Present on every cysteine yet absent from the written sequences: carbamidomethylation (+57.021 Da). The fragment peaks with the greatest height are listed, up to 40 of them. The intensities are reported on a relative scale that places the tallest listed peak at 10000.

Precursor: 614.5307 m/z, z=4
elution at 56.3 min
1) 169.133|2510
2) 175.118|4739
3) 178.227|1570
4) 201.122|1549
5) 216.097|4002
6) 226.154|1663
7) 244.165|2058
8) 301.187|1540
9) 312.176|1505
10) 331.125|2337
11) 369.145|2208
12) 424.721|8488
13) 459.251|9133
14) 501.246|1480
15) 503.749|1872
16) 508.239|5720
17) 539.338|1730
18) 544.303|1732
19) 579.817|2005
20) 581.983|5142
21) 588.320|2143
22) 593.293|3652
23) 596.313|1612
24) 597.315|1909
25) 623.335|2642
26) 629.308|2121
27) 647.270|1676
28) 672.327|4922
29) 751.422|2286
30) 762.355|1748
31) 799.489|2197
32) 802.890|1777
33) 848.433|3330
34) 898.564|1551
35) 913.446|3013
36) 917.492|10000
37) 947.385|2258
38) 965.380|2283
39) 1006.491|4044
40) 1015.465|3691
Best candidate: QSSTFGGADGGFSAGIPS[+79.9663]PDKVHR
How sure: very likely, 90%
Mods: phosphorylation on S18
Molecular formula: C102H156N31O38P
Precursor mass error: -1.1 ppm
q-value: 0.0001
Observed mass: 2454.094 Da
Order not shown by the fragments: Q1-S2, S3-D9, S13-A14, G15-I16, P17-S18, P19-D20, K21-V22
Peak assignments:
| m/z | ion |
|---|---|
| 175.12 | y1 +R |
| 312.18 | y2 +H |
| 539.34 | y4 +KV |
| 751.42 | y6 +PD |
| 1015.47 | y8 +PS[+79.9663] |
| 508.24 | y8^2 |
| 593.29 | y10^2 +GI |
| 672.33 | y12^2 +SA |
| 802.89 | y15^2 +GGF |
| 216.10 | b2 +QS |
| 965.38 | b11 |
| 917.49 | y8-H3PO4 |
| 459.25 | y8-H3PO4^2 |
| 544.30 | y10-H3PO4^2 |
| 579.82 | y11-H3PO4^2 |
| 623.34 | y12-H3PO4^2 |
| 647.27 | b7-H2O |
| 947.39 | b11-H2O |

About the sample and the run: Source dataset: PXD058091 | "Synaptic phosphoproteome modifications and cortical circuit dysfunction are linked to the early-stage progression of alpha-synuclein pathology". The origin of the sample is Mus musculus. Sample details: strain: C57; material: sensorimotor cortex homogenate; treatment: alpha-synuclein preformed fibrils; time: 3 months post-injection; extract: phosphopeptide enrichment (PolyMAC). The sample was digested using trypsin. Fragmentation was carried out by HCD, with Orbitrap Fusion Lumos as the instrument.